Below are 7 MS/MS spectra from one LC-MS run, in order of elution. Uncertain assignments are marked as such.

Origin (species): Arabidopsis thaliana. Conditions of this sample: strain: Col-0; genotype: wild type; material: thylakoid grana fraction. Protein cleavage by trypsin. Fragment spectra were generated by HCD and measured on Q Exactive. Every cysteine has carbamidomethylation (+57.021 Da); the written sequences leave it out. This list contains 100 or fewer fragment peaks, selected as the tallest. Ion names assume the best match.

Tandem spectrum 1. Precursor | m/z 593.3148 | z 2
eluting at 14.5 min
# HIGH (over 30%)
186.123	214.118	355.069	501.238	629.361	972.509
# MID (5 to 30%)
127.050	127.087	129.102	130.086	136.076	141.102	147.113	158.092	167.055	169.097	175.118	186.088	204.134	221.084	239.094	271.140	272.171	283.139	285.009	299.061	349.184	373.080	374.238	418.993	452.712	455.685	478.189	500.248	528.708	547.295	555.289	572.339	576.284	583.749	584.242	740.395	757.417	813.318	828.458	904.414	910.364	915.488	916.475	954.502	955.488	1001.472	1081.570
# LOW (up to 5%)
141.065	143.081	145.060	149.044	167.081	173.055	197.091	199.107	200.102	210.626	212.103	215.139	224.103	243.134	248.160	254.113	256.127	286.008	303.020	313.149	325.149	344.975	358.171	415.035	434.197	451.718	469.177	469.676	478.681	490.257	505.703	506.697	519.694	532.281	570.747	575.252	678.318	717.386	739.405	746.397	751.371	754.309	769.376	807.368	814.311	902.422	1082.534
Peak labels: [(147.113, "y_1 +K"), (204.134, "y_2 +G"), (374.238, "y_4 +GL"), (572.339, "y_6 +PT"), (629.361, "y_7 +G"), (757.417, "y_8 +Q"), (828.458, "y_9 +A"), (915.488, "y_10 +S"), (972.509, "y_11 +G"), (214.118, "b_2 +NV"), (271.140, "b_3 +G"), (358.171, "b_4 +S"), (129.102, "y_1-18"), (130.086, "y_1-17"), (739.405, "y_8-18"), (740.395, "y_8-17"), (954.502, "y_11-18"), (955.488, "y_11-17"), (197.091, "b_2-17"), (254.113, "b_3-17"), (186.123, "a_2"), (256.127, "GPT internal"), (283.139, "QGP internal"), (313.149, "GPTG internal")]
What it could be: {"NVGSAQGPTGLGK": "99%"}
Chemical formula: C49H84N16O18 | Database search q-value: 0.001 | Taxon: Arabidopsis thaliana

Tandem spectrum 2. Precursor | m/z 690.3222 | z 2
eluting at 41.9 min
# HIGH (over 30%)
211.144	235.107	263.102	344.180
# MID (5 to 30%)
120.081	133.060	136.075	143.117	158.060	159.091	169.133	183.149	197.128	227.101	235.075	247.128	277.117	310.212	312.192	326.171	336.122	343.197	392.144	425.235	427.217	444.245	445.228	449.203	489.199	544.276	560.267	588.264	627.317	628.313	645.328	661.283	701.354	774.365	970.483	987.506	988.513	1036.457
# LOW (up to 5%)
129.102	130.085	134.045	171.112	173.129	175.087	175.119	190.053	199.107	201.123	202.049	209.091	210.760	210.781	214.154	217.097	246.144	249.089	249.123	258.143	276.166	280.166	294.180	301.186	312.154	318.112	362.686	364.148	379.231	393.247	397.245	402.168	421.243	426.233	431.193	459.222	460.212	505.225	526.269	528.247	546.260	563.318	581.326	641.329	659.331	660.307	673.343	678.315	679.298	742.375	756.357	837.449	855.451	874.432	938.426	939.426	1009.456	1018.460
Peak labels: [(134.045, "y_1 +N(deam)"), (247.128, "y_2 +L"), (344.180, "y_3 +P"), (445.228, "y_4 +T"), (679.298, "y_6 +SM(ox)"), (988.513, "y_9 +PVL"), (263.102, "b_2 +DF"), (392.144, "b_3 +E"), (489.199, "b_4 +P"), (588.264, "b_5 +V"), (701.354, "b_6 +L"), (1036.457, "b_9 +SM(ox)T"), (326.171, "y_3-18"), (427.217, "y_4-18"), (661.283, "y_6-18"), (774.365, "y_7-18"), (874.432, "y_8-17"), (970.483, "y_9-18"), (1018.460, "b_9-18"), (235.107, "a_2"), (364.148, "a_3"), (560.267, "a_5"), (169.133, "PV-28 internal"), (171.112, "TP-28 internal"), (173.129, "LS-28 internal"), (183.149, "PL-28 internal"), (197.128, "PV internal"), (199.107, "TP internal"), (201.123, "LS internal"), (209.091, "EP-18 internal"), (211.144, "PL internal"), (227.101, "EP internal"), (235.075, "SM(ox) internal"), (249.089, "M(ox)T internal"), (249.123, "FE-28 internal"), (277.117, "FE internal"), (294.180, "TPL-18 internal"), (310.212, "PVL internal"), (312.192, "TPL internal"), (318.112, "SM(ox)T-18 internal"), (336.122, "SM(ox)T internal"), (397.245, "PVLS internal"), (449.203, "LSM(ox)T internal"), (544.276, "PVLSM(ox) internal"), (645.328, "PVLSM(ox)T internal"), (120.081, "immonium F")]
What it could be: {"DFEPVLSM(ox)TPLN(deam)": "95%"}
Chemical formula: C61H94N12O22S | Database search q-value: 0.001 | Taxon: Arabidopsis thaliana

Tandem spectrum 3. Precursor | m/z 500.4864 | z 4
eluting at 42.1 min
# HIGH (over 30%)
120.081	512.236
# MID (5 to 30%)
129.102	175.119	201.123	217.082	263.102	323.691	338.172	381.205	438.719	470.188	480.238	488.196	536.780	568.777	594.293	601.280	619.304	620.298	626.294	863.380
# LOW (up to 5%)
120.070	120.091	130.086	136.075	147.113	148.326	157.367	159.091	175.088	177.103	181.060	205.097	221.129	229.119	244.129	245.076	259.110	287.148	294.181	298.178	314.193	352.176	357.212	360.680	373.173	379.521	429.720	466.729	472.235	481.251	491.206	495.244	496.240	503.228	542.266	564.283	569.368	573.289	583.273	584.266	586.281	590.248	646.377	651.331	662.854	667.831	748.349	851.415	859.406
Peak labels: [(175.119, "y_1 +R"), (646.377, "y_4 +W(ox)LR"), (323.691, "y_4^2+"), (381.205, "y_5^2+ +D"), (438.719, "y_6^2+ +D"), (512.236, "y_7^2+ +M(ox)"), (568.777, "y_8^2+ +I"), (379.521, "y_8^3+"), (626.294, "y_9^2+ +D"), (245.076, "b_2 +DE"), (373.173, "b_3 +K"), (488.196, "b_4 +D"), (601.280, "b_5 +L"), (748.349, "b_6 +F"), (863.380, "b_7 +D"), (314.193, "y_2-17"), (859.406, "y_6-17"), (480.238, "y_7-64^2+"), (503.228, "y_7-18^2+"), (536.780, "y_8-64^2+"), (594.293, "y_9-64^2+"), (470.188, "b_4-18"), (583.273, "b_5-18"), (217.082, "a_2"), (573.289, "a_5"), (201.123, "DL-28 internal"), (229.119, "DL internal"), (244.129, "KD internal"), (263.102, "FD internal"), (357.212, "KDL internal"), (120.081, "immonium F"), (159.091, "immonium W")]
What it could be: {"DEKDLFDIM(ox)DDW(ox)LRR": "75%", "another sequence or form": "25%"}

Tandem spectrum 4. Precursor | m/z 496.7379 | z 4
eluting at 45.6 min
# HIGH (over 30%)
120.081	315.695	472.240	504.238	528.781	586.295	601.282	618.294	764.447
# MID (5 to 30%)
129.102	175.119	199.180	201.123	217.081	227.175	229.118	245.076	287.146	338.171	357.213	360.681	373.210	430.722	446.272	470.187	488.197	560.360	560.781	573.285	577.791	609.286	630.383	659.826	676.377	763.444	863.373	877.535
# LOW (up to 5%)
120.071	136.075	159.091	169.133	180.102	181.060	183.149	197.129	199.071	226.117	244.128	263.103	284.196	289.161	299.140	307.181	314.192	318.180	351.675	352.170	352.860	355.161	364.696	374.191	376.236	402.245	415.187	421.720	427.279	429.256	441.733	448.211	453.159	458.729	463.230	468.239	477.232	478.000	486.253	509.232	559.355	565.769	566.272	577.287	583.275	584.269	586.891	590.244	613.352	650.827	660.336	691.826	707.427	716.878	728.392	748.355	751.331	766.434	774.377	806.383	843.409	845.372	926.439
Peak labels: [(175.119, "y_1 +R"), (630.383, "y_4 +WLR"), (315.695, "y_4^2+"), (373.210, "y_5^2+ +D"), (430.722, "y_6^2+ +D"), (504.238, "y_7^2+ +M(ox)"), (560.781, "y_8^2+ +I"), (374.191, "y_8^3+"), (618.294, "y_9^2+ +D"), (691.826, "y_10^2+ +F"), (245.076, "b_2 +DE"), (488.197, "b_4 +KD"), (601.282, "b_5 +L"), (748.355, "b_6 +F"), (863.373, "b_7 +D"), (314.192, "y_2-17"), (427.279, "y_3-17"), (613.352, "y_4-17"), (307.181, "y_4-17^2+"), (364.696, "y_5-17^2+"), (843.409, "y_6-17"), (421.720, "y_6-18^2+"), (472.240, "y_7-64^2+"), (528.781, "y_8-64^2+"), (586.295, "y_9-64^2+"), (609.286, "y_9-18^2+"), (659.826, "y_10-64^2+"), (355.161, "b_3-18"), (470.187, "b_4-18"), (583.275, "b_5-18"), (845.372, "b_7-18"), (217.081, "a_2"), (573.285, "a_5"), (201.123, "DL-28 internal"), (229.118, "DL internal"), (244.128, "KD internal"), (263.103, "FD internal"), (357.213, "KDL internal"), (486.253, "EKDL internal"), (120.081, "immonium F"), (159.091, "immonium W")]
What it could be: {"DEKDLFDIM(ox)DDWLRR picked at isotope +1": "99%"}
Chemical formula: C86H131N23O29S | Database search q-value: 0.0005 | Taxon: Arabidopsis thaliana

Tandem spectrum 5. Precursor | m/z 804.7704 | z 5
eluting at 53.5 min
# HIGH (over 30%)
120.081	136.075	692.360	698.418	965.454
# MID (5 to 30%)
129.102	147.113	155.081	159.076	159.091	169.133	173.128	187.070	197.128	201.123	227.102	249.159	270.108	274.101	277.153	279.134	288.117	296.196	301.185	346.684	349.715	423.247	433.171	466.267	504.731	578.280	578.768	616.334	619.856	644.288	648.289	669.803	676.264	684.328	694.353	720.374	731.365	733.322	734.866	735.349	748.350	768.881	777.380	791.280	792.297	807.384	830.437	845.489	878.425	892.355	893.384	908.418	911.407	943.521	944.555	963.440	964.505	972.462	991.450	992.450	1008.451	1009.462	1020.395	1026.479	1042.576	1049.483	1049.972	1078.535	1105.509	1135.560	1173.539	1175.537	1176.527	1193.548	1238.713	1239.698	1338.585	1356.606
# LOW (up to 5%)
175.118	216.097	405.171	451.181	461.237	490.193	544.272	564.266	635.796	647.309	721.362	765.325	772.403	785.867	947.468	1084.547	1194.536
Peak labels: [(147.113, "y_1 +K"), (466.267, "y_4 +TFA"), (692.360, "y_6 +PE"), (346.684, "y_6^2+"), (807.384, "y_7 +D"), (878.425, "y_8 +A"), (965.454, "y_9 +S"), (1078.535, "y_10 +L"), (1135.560, "y_11 +G"), (1049.483, "y_20^2+"), (277.153, "b_2 +YL"), (908.418, "b_8"), (1009.462, "b_9 +T"), (1193.548, "b_11 +PS"), (1356.606, "b_12 +Y"), (129.102, "y_1-18"), (201.123, "y_2-17"), (578.280, "y_5-17"), (963.440, "y_18-18^2+"), (647.309, "b_6-18"), (991.450, "b_9-18"), (1175.537, "b_11-18"), (1176.527, "b_11-17"), (1338.585, "b_12-18"), (249.159, "a_2"), (155.081, "GP internal"), (159.076, "TG internal"), (187.070, "GE internal"), (216.097, "NT internal"), (227.102, "PE internal"), (270.108, "PGD internal"), (274.101, "SAD internal"), (288.117, "TGE internal"), (433.171, "YPGD internal"), (451.181, "TGEY internal"), (461.237, "PSYL internal"), (490.193, "PGDYG internal"), (120.081, "immonium F"), (136.075, "immonium Y"), (159.091, "immonium W"), (992.450, "b_9-18 isotope")]
What it could be: {"YLGPFSENTPSYLTGEYPGDYGWDTAGLSADPETFAK picked at isotope +3": "90%"}
Chemical formula: C184H254N40O62 | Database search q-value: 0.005

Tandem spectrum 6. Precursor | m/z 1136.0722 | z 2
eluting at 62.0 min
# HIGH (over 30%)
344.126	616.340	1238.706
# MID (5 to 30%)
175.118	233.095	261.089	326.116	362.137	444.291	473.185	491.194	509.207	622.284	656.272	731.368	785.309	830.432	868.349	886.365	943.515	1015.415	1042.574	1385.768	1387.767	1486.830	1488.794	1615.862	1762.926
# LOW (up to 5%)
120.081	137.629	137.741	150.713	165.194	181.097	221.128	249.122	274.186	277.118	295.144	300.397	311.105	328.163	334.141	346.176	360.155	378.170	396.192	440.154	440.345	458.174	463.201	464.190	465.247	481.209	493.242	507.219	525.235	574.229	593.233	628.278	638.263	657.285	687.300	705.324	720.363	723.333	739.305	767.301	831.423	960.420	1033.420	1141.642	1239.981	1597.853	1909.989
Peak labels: [(175.118, "y_1 +R"), (274.186, "y_2 +V"), (444.291, "y_4 +GI"), (616.340, "y_6 +GD"), (731.368, "y_7 +D"), (830.432, "y_8 +V"), (943.515, "y_9 +L"), (1042.574, "y_10 +V"), (1141.642, "y_11 +V"), (1238.706, "y_12 +P"), (1385.768, "y_13 +F"), (1486.830, "y_14 +T"), (1615.862, "y_15 +E"), (1762.926, "y_16 +F"), (1909.989, "y_17 +F"), (261.089, "b_2 +M(diox)P"), (362.137, "b_3 +T"), (509.207, "b_4 +F"), (656.272, "b_5 +F"), (785.309, "b_6 +E"), (886.365, "b_7 +T"), (1033.420, "b_8 +F"), (1597.853, "y_15-18"), (344.126, "b_3-18"), (491.194, "b_4-18"), (638.263, "b_5-18"), (767.301, "b_6-18"), (868.349, "b_7-18"), (1015.415, "b_8-18"), (233.095, "a_2"), (334.141, "a_3"), (481.209, "a_4"), (628.278, "a_5"), (221.128, "TF-28 internal"), (249.122, "TF internal"), (277.118, "FE internal"), (295.144, "FF internal"), (328.163, "PTF-18 internal"), (346.176, "PTF internal"), (396.192, "TFF internal"), (493.242, "PTFF internal"), (525.235, "TFFE internal"), (622.284, "PTFFE internal"), (723.333, "PTFFET internal"), (120.081, "immonium F")]
What it could be: {"M(diox)PTFFETFPVVLVDGDGIVR": "85%", "another sequence or form": "15%"}
Chemical formula: C105H159N23O31S | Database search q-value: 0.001 | Taxon: Arabidopsis thaliana

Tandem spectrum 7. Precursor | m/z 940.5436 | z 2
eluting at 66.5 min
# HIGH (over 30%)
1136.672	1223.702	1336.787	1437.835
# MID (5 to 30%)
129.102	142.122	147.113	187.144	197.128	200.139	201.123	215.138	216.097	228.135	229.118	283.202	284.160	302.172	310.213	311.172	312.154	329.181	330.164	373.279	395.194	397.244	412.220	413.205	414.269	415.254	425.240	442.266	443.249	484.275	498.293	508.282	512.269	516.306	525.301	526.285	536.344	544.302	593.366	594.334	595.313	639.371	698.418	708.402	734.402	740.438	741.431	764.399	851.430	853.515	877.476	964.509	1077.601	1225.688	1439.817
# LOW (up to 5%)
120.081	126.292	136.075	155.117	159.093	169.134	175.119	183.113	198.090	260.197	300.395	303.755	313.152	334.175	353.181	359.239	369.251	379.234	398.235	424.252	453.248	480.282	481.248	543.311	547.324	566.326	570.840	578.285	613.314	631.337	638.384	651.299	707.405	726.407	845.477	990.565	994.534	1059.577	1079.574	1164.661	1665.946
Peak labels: [(147.113, "y_1 +K"), (260.197, "y_2 +L"), (373.279, "y_3 +L"), (536.344, "y_4 +Y"), (593.366, "y_5 +G"), (740.438, "y_6 +F"), (853.515, "y_7 +I"), (1136.672, "y_10 +PSV"), (1223.702, "y_11 +S"), (1336.787, "y_12 +L"), (1437.835, "y_13 +T"), (1665.946, "y_15 +N(deam)L"), (215.138, "b_2 +IT"), (330.164, "b_3 +N(deam)"), (443.249, "b_4 +L"), (544.302, "b_5 +T"), (129.102, "y_1-18"), (197.128, "b_2-18"), (312.154, "b_3-18"), (425.240, "b_4-18"), (526.285, "b_5-18"), (639.371, "b_6-18"), (726.407, "b_7-18"), (187.144, "a_2"), (302.172, "a_3"), (415.254, "a_4"), (516.306, "a_5"), (183.113, "LS-18 internal"), (201.123, "LS internal"), (229.118, "N(deam)L internal"), (284.160, "PSV internal"), (334.175, "GYL internal"), (397.244, "PSVI internal"), (481.248, "IFGY internal"), (120.081, "immonium F"), (136.075, "immonium Y")]
What it could be: {"ITN(deam)LTLSPSVIFGYLLK": "70%", "another sequence or form": "30%"}